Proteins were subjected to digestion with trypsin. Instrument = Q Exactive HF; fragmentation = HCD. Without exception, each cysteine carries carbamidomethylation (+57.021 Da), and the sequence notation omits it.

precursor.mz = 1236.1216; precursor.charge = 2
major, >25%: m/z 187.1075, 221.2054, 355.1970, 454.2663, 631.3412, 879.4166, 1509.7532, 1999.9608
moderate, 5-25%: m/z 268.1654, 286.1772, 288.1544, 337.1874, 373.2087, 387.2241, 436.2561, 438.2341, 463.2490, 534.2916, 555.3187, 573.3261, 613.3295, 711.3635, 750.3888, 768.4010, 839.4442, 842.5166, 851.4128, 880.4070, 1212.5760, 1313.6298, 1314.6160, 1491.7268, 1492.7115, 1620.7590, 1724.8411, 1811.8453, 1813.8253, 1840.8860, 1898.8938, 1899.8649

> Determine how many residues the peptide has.
Peptide length = 24 residues.

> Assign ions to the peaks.
- 463.2490: y4
- 534.2916: y5 +A
- 631.3412: y6 +P
- 768.4010: y7 +H
- 839.4442: y8 +A
- 1212.5760: y11 +CNV
- 1313.6298: y12 +T
- 1509.7532: y14 +PV
- 1724.8411: y16 +SQ
- 1898.8938: y18 +SS
- 1999.9608: y19 +T
- 187.1075: b2 +SV
- 286.1772: b3 +V
- 373.2087: b4 +S
- 573.3261: b6 +VT
- 1840.8860: b18
- 613.3295: y6-H2O
- 750.3888: y7-H2O
- 1491.7268: y14-H2O
- 1492.7115: y14-NH3
- 268.1654: b3-H2O
- 355.1970: b4-H2O
- 454.2663: b5-H2O
- 555.3187: b6-H2O
- 288.1544: internal SVT
- 387.2241: internal VSVT

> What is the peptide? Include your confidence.
SVVSVTSSSQPVTCNVAHPATNTK, 0.99

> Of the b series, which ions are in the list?
b2, b3, b4, b6 and b18.

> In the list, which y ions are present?
y4, y5, y6, y7, y8, y11, y12, y14, y16, y18 and y19.

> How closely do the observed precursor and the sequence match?
The deviation from the calculated m/z of 1236.1134 is +6.7 ppm.

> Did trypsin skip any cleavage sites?
None present.